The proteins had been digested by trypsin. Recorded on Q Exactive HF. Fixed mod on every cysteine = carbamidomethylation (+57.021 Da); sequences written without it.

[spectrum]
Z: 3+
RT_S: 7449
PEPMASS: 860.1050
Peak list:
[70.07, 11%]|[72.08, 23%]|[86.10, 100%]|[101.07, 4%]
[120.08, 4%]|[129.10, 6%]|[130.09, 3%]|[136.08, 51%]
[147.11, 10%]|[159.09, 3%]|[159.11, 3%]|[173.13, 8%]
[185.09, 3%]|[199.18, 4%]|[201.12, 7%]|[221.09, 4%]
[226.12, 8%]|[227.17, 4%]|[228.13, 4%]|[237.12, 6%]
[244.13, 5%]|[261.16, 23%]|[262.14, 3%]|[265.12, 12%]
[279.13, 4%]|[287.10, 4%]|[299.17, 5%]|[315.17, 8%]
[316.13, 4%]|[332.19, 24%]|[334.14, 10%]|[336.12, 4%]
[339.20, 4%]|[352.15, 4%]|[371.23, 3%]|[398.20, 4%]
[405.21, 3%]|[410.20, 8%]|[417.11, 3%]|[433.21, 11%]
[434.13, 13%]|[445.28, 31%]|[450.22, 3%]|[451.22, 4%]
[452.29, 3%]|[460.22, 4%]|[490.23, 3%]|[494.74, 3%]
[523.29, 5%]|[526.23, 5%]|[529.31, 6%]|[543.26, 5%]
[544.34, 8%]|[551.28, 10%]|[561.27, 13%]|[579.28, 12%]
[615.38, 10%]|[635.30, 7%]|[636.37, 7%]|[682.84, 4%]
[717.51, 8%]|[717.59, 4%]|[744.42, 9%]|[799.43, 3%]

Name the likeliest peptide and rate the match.
1. YTSVGAPSPQLLYGDDGLEAVLANK (99%)

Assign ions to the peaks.
70.07: imm(P); 72.08: imm(V); 86.10: imm(L/I); 101.07: imm(Q); 129.10: y1-H2O; 130.09: y1-NH3; 136.08: imm(Y); 147.11: y1; 185.09: internal PS; 199.18: internal LL-CO; 221.09: internal YG; 226.12: internal PQ; 227.17: internal LL; 228.13: internal VGA; 237.12: a2; 244.13: y2-NH3; 261.16: y2; 265.12: b2; 299.17: internal LAN; 315.17: y3-NH3; 332.19: y3; 334.14: b3-H2O; 336.12: internal YGD; 339.20: internal PQL; 352.15: b3; 410.20: internal PSPQ; 433.21: b4-H2O; 445.28: y4; 451.22: b4; 452.29: internal PQLL; 490.23: b5-H2O; 523.29: internal PSPQL; 544.34: y5; 551.28: a6; 561.27: b6-H2O; 579.28: b6; 615.38: y6; 636.37: internal PSPQLL; 682.84: y13++; 744.42: y7

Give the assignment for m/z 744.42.
At m/z 744.42: y7, corresponding to the last 7 residues (EAVLANK), charge 1+.

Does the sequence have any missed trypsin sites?
Missed sites: 0.

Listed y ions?
y1, y2, y3, y4, y5, y6, y7 and y13.